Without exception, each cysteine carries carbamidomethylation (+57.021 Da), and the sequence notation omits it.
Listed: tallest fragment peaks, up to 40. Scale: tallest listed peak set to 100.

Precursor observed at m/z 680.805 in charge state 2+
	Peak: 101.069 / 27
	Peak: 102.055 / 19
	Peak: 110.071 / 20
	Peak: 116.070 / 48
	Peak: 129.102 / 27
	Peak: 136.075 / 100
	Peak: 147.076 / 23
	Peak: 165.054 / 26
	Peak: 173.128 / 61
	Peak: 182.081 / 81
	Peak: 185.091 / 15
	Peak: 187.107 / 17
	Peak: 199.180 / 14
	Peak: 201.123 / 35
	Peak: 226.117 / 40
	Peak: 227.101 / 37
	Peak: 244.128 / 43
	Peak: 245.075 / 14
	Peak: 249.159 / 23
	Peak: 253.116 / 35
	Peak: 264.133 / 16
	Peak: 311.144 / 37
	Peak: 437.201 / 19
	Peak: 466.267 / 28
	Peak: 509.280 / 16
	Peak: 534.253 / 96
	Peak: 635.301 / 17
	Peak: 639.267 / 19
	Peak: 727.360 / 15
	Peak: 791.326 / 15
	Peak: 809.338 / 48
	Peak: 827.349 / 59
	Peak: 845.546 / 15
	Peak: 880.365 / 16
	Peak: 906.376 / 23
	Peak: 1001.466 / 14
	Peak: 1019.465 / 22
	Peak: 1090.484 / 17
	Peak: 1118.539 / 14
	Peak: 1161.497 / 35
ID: SLEGDHSTPPSAY 99%
Modifications: none
Elemental formula: C58H85N15O23
Share of listed intensity explained: 51%
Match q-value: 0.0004
Source protein: Annexin A2 (Anxa2, P07356)
Location: 12-24
Organism: Mus musculus
Precursor neutral mass: 1359.595 Da
Order not shown by the fragments: S1-L2, E3-H6, P10-S11
What each peak is: {"136.075": "immonium Y", "534.253": "y5", "182.081": "y1", "173.128": "a2", "827.349": "b8", "809.338": "b8-H2O", "253.116": "y2", "201.123": "b2", "110.071": "immonium H", "102.055": "immonium E", "437.201": "y4", "639.267": "b6", "635.301": "y6", "1090.484": "b11-H2O", "185.091": "internal PS"}

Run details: The sample analysed here came from Mus musculus. The experiment did not involve protease digestion of the sample. What were the spectra measured on? Q Exactive.